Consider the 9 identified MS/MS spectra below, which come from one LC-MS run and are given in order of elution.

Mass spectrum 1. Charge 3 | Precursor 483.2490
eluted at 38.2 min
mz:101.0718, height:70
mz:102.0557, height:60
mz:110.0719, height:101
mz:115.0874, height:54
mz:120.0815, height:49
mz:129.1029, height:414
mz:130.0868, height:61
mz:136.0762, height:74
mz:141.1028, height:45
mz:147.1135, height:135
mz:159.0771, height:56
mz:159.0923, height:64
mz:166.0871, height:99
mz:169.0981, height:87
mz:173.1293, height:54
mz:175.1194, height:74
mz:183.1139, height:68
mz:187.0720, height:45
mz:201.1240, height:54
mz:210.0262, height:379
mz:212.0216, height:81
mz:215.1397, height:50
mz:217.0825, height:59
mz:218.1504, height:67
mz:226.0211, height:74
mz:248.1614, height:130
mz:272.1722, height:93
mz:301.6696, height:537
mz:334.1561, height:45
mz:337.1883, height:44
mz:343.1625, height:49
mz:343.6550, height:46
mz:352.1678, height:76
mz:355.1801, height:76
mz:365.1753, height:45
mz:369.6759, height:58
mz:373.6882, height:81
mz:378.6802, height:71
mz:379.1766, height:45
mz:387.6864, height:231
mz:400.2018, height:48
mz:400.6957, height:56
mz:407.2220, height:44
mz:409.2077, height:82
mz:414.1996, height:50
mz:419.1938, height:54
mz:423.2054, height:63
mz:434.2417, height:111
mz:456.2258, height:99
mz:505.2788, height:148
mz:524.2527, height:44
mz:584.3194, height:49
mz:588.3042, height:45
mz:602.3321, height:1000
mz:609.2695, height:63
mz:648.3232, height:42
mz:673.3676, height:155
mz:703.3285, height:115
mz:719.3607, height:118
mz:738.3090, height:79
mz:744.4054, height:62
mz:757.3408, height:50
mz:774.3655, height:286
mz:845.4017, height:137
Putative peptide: KKDDTDAAPAWTK picked at isotope +1 (firm, 99%)
Mods: none; Molecular formula: C63H99N17O22; Matched intensity: 66%; Backbone bonds with an ion: 9 of 12; Stretches of unproven order: D3-T5
Ions assigned: 602.3321 (y5), 301.6696 (y5++), 129.1029 (b2++), 774.3655 (b7), 387.6864 (b7++), 673.3676 (y6), 505.2788 (y4), 845.4017 (b8), 147.1135 (y1), 248.1614 (y2), 703.3285 (b6), 434.2417 (y3), 456.2258 (internal PAWT), 169.0981 (internal AP), 355.1801 (internal PAW), 352.1678 (b6++), 378.6802 (b7-H2O++), 159.0923 (immonium W), 423.2054 (b8++), 744.4054 (y7), 130.0868 (y1-NH3), 217.0825 (internal DT), 159.0771 (internal DA-CO), 414.1996 (b8-H2O++), 757.3408 (b7-NH3), 343.1625 (b6-H2O++), 584.3194 (y5-H2O), 343.6550 (b6-NH3++), 588.3042 (b5), 379.1766 (b7-NH3++), 141.1028 (internal AP-CO), 187.0720 (internal DA), 337.1883 (y6++)

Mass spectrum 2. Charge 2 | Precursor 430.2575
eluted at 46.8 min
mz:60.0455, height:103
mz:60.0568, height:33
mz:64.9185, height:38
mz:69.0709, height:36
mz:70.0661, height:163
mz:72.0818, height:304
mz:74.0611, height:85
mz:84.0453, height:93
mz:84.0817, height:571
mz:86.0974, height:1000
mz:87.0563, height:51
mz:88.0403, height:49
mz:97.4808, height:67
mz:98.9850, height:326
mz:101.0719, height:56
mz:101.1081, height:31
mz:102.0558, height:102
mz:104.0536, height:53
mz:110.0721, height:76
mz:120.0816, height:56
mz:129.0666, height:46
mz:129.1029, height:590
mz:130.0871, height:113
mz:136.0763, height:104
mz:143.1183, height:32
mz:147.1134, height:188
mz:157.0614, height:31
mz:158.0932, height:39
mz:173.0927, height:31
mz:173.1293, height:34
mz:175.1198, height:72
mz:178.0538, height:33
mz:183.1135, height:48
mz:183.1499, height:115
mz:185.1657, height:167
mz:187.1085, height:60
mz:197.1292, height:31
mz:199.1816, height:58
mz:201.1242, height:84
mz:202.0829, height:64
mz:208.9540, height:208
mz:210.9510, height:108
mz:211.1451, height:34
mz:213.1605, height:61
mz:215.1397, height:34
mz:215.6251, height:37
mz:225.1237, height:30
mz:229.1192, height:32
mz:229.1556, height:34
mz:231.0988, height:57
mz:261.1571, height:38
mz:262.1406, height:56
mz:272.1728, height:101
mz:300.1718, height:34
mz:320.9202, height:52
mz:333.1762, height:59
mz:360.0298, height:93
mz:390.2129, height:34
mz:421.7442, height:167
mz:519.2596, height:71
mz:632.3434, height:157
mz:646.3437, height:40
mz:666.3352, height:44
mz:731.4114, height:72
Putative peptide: KVLWADK (good, 95%)
Mods: none; Molecular formula: C41H66N10O10; Precursor error: +4.8 ppm; Matched intensity: 50%; Backbone bonds with an ion: 6 of 6; Specificity: one end was not made by the enzyme; Stretches of unproven order: none
Ions assigned: 86.0974 (immonium L/I), 129.1029 (y1-H2O), 84.0817 (immonium K-NH3), 72.0818 (immonium V), 147.1134 (y1), 421.7442 (parent-NH3++), 632.3434 (y5), 130.0871 (y1-NH3), 731.4114 (y6), 519.2596 (y4), 333.1762 (y3), 262.1406 (y2), 88.0403 (immonium D), 211.1451 (b2-NH3), 101.1081 (a1)

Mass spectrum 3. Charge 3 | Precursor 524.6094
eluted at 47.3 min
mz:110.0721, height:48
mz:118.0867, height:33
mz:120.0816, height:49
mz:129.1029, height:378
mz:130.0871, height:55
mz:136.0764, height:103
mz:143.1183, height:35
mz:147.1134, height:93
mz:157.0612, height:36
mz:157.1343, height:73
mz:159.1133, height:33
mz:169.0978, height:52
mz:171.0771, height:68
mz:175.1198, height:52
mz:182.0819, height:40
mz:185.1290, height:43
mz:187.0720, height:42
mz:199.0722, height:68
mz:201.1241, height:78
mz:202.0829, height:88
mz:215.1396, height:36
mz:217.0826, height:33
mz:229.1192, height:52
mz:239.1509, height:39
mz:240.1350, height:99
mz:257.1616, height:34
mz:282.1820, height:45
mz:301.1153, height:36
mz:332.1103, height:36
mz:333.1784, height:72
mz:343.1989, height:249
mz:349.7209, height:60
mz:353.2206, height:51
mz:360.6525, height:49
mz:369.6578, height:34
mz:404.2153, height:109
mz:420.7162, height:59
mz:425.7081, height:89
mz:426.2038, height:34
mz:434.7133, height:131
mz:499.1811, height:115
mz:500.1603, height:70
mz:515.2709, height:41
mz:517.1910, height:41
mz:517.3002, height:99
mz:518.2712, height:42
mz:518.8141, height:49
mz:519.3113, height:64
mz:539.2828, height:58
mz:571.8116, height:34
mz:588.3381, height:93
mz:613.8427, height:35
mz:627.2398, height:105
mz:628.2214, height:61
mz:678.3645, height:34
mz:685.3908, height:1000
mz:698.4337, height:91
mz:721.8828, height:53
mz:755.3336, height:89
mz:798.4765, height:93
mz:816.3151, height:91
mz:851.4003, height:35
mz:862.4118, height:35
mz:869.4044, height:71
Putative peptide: QSEGDQKIPALAGEK picked at isotope +1 (firm, 99%)
Mods: none; Molecular formula: C66H111N19O25; Matched intensity: 70%; Backbone bonds with an ion: 11 of 14; Stretches of unproven order: G4-D5, Q6-K7, G13-E14
Ions assigned: 685.3908 (y7), 129.1029 (y1-H2O), 343.1989 (y7++), 434.7133 (b8-H2O++), 499.1811 (b5-H2O), 404.2153 (y4), 627.2398 (b6-H2O), 517.3002 (y5), 147.1134 (y1), 588.3381 (y6), 798.4765 (y8), 755.3336 (b7-H2O), 157.1343 (internal AL-CO), 333.1784 (y3), 869.4044 (b8-NH3), 500.1603 (b5-NH3), 199.0722 (b2-NH3), 519.3113 (y10-H2O++ M+1), 628.2214 (b6-NH3), 539.2828 (internal PALAGE), 130.0871 (y1-NH3), 721.8828 (y14++), 169.0978 (internal PA), 353.2206 (internal PALA), 518.8141 (y10-H2O++), 282.1820 (internal IPA), 185.1290 (internal AL), 187.0720 (internal EG), 518.2712 (parent-H2O+++), 517.1910 (b5), 301.1153 (internal GDQ), 613.8427 (y12++), 678.3645 (y13++), 257.1616 (internal QK), 217.0826 (internal SE)

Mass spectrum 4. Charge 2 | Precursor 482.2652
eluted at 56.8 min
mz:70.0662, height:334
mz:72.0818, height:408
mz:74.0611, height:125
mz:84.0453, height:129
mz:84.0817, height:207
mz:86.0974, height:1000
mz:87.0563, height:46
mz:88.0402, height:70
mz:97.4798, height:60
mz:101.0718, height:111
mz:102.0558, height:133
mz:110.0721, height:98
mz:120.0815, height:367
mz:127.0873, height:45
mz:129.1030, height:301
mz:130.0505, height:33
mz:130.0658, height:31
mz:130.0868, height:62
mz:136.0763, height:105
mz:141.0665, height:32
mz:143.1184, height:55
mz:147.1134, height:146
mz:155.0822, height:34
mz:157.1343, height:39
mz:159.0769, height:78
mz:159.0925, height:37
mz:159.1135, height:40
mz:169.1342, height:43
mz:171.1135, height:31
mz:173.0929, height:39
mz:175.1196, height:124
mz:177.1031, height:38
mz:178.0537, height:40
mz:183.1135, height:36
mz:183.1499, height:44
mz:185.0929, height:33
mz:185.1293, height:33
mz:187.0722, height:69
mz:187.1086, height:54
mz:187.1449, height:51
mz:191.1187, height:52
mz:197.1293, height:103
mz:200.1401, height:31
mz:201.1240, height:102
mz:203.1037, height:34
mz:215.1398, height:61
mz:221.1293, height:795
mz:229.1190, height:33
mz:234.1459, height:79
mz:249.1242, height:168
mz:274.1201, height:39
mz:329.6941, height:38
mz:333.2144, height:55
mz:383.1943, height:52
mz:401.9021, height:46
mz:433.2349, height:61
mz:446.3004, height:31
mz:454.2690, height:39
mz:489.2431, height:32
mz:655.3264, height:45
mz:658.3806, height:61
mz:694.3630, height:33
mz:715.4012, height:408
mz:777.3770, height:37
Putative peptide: TFGPDIVSK (firm, 99%)
Mods: none; Molecular formula: C44H70N10O14; Precursor error: +8.9 ppm; Matched intensity: 71%; Backbone bonds with an ion: 6 of 8; Specificity: one end was not made by the enzyme; Stretches of unproven order: T1-F2, P4-D5
Ions assigned: 86.0974 (immonium L/I), 221.1293 (a2), 72.0818 (immonium V), 715.4012 (y7), 120.0815 (immonium F), 70.0662 (immonium P), 129.1030 (y1-H2O), 84.0817 (immonium K-NH3), 249.1242 (b2), 147.1134 (y1), 74.0611 (a1), 201.1240 (internal DI-CO), 234.1459 (y2), 88.0402 (immonium D), 130.0868 (y1-NH3), 658.3806 (y6), 215.1398 (y4-NH3++), 333.2144 (y3), 187.1086 (internal VS), 383.1943 (internal GPDI), 127.0873 (internal GP-CO), 159.1135 (internal VS-CO), 329.6941 (y6++), 155.0822 (internal GP), 229.1190 (internal DI), 446.3004 (y4)

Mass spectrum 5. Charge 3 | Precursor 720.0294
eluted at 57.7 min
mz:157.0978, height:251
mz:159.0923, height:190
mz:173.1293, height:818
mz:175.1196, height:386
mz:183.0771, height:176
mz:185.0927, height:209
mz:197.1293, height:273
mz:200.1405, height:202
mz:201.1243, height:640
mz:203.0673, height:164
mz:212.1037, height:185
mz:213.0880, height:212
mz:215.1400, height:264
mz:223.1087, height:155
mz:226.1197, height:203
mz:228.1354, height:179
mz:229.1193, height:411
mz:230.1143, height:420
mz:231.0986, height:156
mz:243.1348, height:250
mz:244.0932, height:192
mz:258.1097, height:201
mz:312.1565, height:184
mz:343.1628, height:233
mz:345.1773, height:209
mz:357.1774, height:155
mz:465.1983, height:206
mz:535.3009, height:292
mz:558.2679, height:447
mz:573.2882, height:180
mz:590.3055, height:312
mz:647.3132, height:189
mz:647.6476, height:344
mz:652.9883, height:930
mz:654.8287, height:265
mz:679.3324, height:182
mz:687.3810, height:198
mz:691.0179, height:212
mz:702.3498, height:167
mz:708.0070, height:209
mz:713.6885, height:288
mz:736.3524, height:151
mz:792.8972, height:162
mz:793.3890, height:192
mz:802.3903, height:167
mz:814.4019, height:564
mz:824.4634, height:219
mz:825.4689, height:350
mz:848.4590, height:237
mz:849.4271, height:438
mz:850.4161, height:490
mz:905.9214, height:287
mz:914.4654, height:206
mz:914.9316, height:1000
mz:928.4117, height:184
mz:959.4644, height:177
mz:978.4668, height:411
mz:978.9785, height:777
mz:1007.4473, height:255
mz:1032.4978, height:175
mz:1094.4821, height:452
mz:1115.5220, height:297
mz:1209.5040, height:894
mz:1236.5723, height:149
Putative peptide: SLKEDLNLEHEQGEGGFVR picked at isotope +1 (firm, 99%)
Mods: none; Molecular formula: C92H145N27O33; Matched intensity: 58%; Backbone bonds with an ion: 11 of 18; Stretches of unproven order: S1-L2, L8-E9, Q12-E14, G15-V18
Ions assigned: 914.9316 (y16++), 652.9883 (y17+++), 173.1293 (a2), 978.9785 (y17++), 201.1243 (b2), 850.4161 (y15++), 558.2679 (y10++), 849.4271 (y8), 230.1143 (internal EQ-CO), 978.4668 (y9), 229.1193 (internal DL), 175.1196 (y1), 590.3055 (b10++), 1115.5220 (y10), 535.3009 (y5), 713.6885 (parent-H2O+++), 905.9214 (y16-H2O++), 654.8287 (b11++), 215.1400 (internal LE-CO), 243.1348 (internal LE), 343.1628 (internal DLN), 200.1405 (internal LN-CO), 258.1097 (internal EQ), 244.0932 (internal GEG), 647.3132 (y6-NH3), 679.3324 (y12++), 573.2882 (b5), 228.1354 (internal LN), 792.8972 (y14++), 357.1774 (internal NLE), 736.3524 (y13++)

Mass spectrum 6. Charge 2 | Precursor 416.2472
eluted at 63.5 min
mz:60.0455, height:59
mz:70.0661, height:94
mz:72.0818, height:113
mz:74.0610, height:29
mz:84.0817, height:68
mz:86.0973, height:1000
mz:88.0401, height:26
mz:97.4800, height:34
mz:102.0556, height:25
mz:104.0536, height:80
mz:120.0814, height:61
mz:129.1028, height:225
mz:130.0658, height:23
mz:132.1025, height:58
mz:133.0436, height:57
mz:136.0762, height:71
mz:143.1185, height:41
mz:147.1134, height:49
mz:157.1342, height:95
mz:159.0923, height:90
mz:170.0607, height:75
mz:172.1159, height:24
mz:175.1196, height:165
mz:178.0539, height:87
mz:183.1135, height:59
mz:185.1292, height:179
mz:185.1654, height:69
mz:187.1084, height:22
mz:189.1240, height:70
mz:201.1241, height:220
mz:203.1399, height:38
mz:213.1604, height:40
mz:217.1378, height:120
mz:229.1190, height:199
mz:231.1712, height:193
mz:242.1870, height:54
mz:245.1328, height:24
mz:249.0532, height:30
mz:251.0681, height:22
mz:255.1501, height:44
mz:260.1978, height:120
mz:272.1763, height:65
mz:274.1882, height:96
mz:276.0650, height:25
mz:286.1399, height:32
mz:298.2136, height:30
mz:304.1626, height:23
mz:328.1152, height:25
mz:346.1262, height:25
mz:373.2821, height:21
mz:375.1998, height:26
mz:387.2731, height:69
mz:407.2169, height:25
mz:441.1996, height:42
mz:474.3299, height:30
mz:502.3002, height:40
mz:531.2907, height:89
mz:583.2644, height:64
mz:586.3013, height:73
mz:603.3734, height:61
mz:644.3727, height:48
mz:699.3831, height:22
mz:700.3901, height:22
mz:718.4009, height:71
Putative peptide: LDETLKL (firm, 99%)
Mods: none; Molecular formula: C37H66N8O13; Precursor error: +5.9 ppm; Matched intensity: 41%; Backbone bonds with an ion: 6 of 6; Specificity: one end was not made by the enzyme; Stretches of unproven order: none
Ions assigned: 86.0973 (immonium L/I), 201.1241 (a2), 229.1190 (b2), 260.1978 (y2), 718.4009 (y6), 84.0817 (immonium K-NH3), 603.3734 (y5), 132.1025 (y1), 242.1870 (y2-H2O), 441.1996 (b4-H2O), 474.3299 (y4), 74.0610 (immonium T), 88.0401 (immonium D), 346.1262 (internal DET), 328.1152 (internal DET-H2O), 102.0556 (immonium E), 700.3901 (b6), 373.2821 (y3)

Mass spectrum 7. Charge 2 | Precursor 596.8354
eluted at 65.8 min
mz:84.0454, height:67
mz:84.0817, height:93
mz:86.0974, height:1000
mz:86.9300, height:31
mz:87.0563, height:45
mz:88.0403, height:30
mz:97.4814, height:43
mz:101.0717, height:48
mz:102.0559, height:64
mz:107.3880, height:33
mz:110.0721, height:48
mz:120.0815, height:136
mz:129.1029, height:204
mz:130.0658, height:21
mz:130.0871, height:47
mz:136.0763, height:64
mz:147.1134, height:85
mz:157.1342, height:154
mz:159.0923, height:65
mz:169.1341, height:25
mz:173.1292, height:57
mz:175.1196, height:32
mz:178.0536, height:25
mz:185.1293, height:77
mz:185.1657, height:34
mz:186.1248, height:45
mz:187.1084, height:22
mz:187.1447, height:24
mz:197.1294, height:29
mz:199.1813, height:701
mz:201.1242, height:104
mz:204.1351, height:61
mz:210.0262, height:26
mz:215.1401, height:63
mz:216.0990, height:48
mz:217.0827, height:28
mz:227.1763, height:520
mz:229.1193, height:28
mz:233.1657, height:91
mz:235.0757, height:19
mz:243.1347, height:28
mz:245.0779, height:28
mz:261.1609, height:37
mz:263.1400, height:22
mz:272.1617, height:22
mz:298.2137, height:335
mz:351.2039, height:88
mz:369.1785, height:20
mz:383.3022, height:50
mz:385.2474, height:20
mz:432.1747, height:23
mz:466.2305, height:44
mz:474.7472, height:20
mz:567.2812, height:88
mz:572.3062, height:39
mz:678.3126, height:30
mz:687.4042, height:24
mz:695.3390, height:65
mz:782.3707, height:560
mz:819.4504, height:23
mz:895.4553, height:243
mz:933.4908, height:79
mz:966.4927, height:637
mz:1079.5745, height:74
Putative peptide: LLAISQTDFGK (firm, 99%)
Mods: none; Molecular formula: C54H89N13O17; Precursor error: +5.3 ppm; Matched intensity: 83%; Backbone bonds with an ion: 10 of 10; Specificity: one end was not made by the enzyme; Stretches of unproven order: none
Ions assigned: 86.0974 (immonium L/I), 199.1813 (a2), 966.4927 (y9), 782.3707 (y7), 227.1763 (b2), 298.2137 (b3), 895.4553 (y8), 129.1029 (y1-H2O), 157.1342 (internal LA-CO), 120.0815 (immonium F), 201.1242 (internal IS), 84.0817 (immonium K-NH3), 351.2039 (y3), 567.2812 (y5), 147.1134 (y1), 185.1293 (internal LA), 1079.5745 (y10), 84.0454 (immonium Q-NH3), 695.3390 (y6), 204.1351 (y2), 173.1292 (internal IS-CO), 101.0717 (immonium Q), 216.0990 (internal SQ), 130.0871 (y1-NH3), 186.1248 (y2-H2O), 466.2305 (y4), 88.0403 (immonium D), 678.3126 (y6-NH3), 217.0827 (internal TD), 432.1747 (internal SQTD), 187.1084 (y2-NH3), 272.1617 (internal AIS), 474.7472 (y9-H2O++), 385.2474 (internal LAIS)

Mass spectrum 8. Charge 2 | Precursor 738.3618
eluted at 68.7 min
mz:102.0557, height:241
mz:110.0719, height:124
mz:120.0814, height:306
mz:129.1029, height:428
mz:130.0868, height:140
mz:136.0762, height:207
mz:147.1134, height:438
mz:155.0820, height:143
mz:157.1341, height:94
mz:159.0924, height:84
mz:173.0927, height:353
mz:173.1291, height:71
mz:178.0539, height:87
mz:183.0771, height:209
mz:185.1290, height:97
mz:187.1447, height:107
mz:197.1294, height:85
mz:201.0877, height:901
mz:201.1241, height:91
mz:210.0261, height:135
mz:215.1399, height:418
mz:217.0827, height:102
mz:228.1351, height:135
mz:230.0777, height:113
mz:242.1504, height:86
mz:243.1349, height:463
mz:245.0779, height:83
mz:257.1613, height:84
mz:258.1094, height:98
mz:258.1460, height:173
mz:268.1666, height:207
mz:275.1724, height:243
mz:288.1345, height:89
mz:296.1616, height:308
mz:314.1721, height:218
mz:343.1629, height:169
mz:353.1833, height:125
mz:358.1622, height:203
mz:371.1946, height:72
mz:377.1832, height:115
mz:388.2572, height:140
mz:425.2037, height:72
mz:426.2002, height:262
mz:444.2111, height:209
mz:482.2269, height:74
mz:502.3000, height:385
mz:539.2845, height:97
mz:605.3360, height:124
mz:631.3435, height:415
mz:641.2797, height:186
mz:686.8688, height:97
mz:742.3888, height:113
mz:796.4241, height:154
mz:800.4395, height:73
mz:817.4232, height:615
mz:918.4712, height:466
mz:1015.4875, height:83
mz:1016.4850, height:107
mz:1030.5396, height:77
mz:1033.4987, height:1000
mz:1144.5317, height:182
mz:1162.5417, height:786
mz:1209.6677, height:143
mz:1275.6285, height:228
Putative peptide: EALEDTWENLQK (good, 90%)
Mods: none; Molecular formula: C64H98N16O24; Precursor error: +10.2 ppm; Matched intensity: 73%; Backbone bonds with an ion: 10 of 11; Specificity: one end was not made by the enzyme; Stretches of unproven order: E1-A2
Ions assigned: 1033.4987 (y8), 201.0877 (b2), 1162.5417 (y9), 817.4232 (y6), 918.4712 (y7), 243.1349 (internal LE), 147.1134 (y1), 129.1029 (y1-H2O), 215.1399 (internal LE-CO), 631.3435 (y5), 502.3000 (y4), 173.0927 (a2), 296.1616 (b3-H2O), 275.1724 (y2), 102.0557 (a1), 1275.6285 (y10), 314.1721 (b3), 183.0771 (b2-H2O), 358.1622 (internal LED), 641.2797 (b6-H2O), 1144.5317 (y9-H2O), 258.1460 (y2-NH3), 130.0868 (y1-NH3), 388.2572 (y3), 228.1351 (internal NL), 217.0827 (internal DT), 185.1290 (internal AL), 157.1341 (internal AL-CO), 288.1345 (internal TW), 242.1504 (internal LQ), 159.0924 (immonium W), 257.1613 (y2-H2O), 245.0779 (internal ED), 1015.4875 (y8-H2O), 425.2037 (b4-H2O)

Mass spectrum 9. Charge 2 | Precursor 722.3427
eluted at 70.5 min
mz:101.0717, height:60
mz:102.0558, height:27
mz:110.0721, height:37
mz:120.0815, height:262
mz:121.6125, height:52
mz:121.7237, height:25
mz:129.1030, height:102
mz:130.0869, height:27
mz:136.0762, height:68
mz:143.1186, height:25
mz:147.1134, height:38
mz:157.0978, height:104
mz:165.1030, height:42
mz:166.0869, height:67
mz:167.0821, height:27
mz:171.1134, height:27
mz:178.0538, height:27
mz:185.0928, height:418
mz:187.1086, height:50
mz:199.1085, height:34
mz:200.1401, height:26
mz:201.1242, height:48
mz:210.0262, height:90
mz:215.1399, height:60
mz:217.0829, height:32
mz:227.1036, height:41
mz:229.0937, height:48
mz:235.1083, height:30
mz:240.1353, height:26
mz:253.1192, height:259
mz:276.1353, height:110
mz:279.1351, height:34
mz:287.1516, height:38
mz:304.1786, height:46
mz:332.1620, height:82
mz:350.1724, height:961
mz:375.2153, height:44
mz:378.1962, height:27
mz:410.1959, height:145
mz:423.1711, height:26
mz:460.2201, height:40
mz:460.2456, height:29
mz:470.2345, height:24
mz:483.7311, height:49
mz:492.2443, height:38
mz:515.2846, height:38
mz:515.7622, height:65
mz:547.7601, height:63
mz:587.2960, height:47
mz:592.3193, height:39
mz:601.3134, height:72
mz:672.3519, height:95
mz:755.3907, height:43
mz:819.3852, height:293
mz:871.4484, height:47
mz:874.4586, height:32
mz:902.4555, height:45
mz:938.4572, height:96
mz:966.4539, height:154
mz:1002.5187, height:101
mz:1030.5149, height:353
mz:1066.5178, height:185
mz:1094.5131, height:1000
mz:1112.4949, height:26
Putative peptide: FRAPEAM(ox)FQPSF (firm, 99%)
Mods: oxidation on M7; Molecular formula: C67H94N16O18S; Precursor error: +3.9 ppm; Matched intensity: 79%; Backbone bonds with an ion: 9 of 11; Specificity: one end was not made by the enzyme; Stretches of unproven order: F1-R2, P4-E5
Ions assigned: 1094.5131 (b9), 350.1724 (y3), 185.0928 (internal PS), 1030.5149 (b9-CH4SO), 819.3852 (b7), 120.0815 (immonium F), 253.1192 (y2), 1066.5178 (a9), 966.4539 (b8), 410.1959 (b7++), 276.1353 (internal FQ), 157.0978 (internal PS-CO), 938.4572 (a8), 672.3519 (b6), 332.1620 (y3-H2O), 601.3134 (b5), 166.0869 (y1), 547.7601 (b9++), 101.0717 (immonium Q), 483.7311 (b8++), 304.1786 (b2), 902.4555 (b8-CH4SO), 375.2153 (b3), 755.3907 (b7-CH4SO), 227.1036 (internal PE), 460.2201 (y4-H2O), 287.1516 (b2-NH3), 199.1085 (internal PE-CO), 235.1083 (y2-H2O), 167.0821 (internal PS-H2O), 102.0558 (immonium E), 423.1711 (internal M(ox)FQ)

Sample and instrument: The sample was digested using trypsin. Which instrument and fragmentation? Q Exactive and HCD.